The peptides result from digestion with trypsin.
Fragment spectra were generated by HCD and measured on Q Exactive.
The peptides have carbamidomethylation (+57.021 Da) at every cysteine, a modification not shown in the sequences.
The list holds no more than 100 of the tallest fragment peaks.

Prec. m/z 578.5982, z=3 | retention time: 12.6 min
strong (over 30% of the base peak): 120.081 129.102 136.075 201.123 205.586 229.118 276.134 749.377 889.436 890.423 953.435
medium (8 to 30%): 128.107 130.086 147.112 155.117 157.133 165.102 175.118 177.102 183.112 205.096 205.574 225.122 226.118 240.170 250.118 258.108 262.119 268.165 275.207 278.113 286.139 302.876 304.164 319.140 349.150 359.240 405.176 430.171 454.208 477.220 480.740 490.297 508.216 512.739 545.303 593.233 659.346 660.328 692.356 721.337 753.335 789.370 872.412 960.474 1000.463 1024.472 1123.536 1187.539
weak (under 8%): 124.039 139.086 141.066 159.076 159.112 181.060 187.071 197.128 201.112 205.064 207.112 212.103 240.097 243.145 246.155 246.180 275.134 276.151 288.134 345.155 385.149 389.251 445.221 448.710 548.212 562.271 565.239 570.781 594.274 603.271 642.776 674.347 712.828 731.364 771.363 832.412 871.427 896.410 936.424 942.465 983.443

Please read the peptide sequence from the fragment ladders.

At charge 3+, a precursor m/z of 578.5982 gives a neutral mass of 1732.773 Da.

y series, read from the C-terminus, starting from water plus a proton (19.018):
y1 147.112: +128.094 = K
y2 275.207: +128.095 = K
y3 389.251: +114.044 = N
y4 490.297: +101.046 = T
y6 692.356: +202.059 = a mass that would fit A + M, or D + S
y7 749.377: +57.021 = G
y8 896.410: +147.033 = M(+15.99)
y9 953.435: +57.025 = G
y10 1024.472: +71.037 = A
y11 1187.539: +163.067 = Y
Difference between MH+ and the last y ion: 546.24 = a stretch of undetermined residues

b-ion ladder, read starting at the N-terminus, from a single proton (1.007):
b2 229.118: +228.111 = a mass that would fit D + L/I, or E + V, or M + P
b3 286.139: +57.021 = G

Joining the ladders at b 286.139 and y 1187.539: 261.11 = a mass that would fit F + N

Result: [228.111 Da]G[261.11 Da]YAGM(+15.99)G[202.059 Da]TNKK, incomplete where a mass is shown.

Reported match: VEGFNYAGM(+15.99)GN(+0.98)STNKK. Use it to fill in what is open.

Gap 228.111 -> VE (228.111)
Gap 261.11 -> FN (261.111)
Gap 202.059 -> N(+0.98)S (202.059)
The peptide's calculated mass is 1732.773 Da.

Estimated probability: 0.98
Annotated peaks: Imm-F (120.081) | y1-H2O (129.102) | y1-NH3 (130.086) | Imm-Y (136.075) | y1 (147.112) | a2 (201.123) | b2 (229.118) | y2 (275.207) | b3 (286.139) | int(GFN) (319.140) | int(NYA) (349.150) | y3 (389.251) | y9-CH4SO++ (445.221) | y8++ (448.710) | y9++ (477.220) | y10-CH4SO++ (480.740) | y4 (490.297) | y10++ (512.739) | y11-CH4SO++ (562.271) | y11++ (594.274) | y12-NH3++ (642.776) | y6-H2O (674.347) | y6 (692.356) | y14-CH4SO++ (721.337) | y7-H2O (731.364) | y7 (749.377) | y14++ (753.335) | y8-CH4SO (832.412) | y9-CH4SO (889.436) | y8 (896.410) | y9 (953.435) | y10-CH4SO (960.474) | y10 (1024.472) | y11-CH4SO (1123.536) | y11 (1187.539)